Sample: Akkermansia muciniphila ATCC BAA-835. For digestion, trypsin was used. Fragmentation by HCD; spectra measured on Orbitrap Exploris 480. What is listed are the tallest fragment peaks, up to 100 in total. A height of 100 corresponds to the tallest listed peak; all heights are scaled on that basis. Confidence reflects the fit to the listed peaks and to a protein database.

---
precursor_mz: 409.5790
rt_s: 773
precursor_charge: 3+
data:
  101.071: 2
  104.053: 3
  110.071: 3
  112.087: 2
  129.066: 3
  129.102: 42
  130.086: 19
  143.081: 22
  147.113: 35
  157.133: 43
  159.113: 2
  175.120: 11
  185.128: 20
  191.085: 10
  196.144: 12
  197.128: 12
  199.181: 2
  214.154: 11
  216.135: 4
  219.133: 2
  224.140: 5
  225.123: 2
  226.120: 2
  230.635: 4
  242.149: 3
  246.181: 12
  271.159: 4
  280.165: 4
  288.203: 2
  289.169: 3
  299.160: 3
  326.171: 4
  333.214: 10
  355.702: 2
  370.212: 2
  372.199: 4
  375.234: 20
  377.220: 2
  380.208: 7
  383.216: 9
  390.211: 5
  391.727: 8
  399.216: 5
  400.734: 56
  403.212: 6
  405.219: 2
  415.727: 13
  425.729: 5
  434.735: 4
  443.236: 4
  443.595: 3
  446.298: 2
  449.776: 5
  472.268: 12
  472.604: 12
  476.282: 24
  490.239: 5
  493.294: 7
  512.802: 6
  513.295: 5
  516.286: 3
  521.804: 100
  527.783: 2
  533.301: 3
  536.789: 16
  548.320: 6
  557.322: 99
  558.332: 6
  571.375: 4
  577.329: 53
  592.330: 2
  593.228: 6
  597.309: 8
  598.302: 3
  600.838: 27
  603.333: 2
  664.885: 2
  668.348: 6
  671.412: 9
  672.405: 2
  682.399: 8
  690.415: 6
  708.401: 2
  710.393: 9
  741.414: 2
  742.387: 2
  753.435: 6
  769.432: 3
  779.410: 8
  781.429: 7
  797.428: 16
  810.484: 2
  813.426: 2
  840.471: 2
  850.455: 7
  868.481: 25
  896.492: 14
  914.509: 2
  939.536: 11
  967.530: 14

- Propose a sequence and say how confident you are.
  LAGSARPQISVK (confidence 0.99)

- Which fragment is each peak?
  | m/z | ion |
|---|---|
| 147.11 | y1 |
| 246.18 | y2 |
| 333.21 | y3 |
| 446.30 | y4 |
| 671.41 | y6 |
| 449.78 | y8 2+ |
| 493.29 | y9 2+ |
| 521.80 | y10 2+ |
| 557.32 | y11 2+ |
| 185.13 | b2 |
| 242.15 | b3 |
| 781.43 | b8 |
| 129.10 | y1-H2O |
| 130.09 | y1-NH3 |
| 810.48 | y7-NH3 |
| 512.80 | y10-H2O 2+ |
| 513.30 | y10-NH3 2+ |
| 548.32 | y11-H2O 2+ |
| 224.14 | b3-H2O |
| 157.13 | a2 |
| 214.15 | a3 |
| 753.44 | a8 |
| 372.20 | internal GSAR |
| 101.07 | Q immonium |
| 112.09 | R-NH3 immonium |
Looks chimeric with: QLTTSIR/2 at m/z 409.74, with y1 175.12, y2 288.20, y3 375.23, y4 476.28, y5 577.33, y6 690.42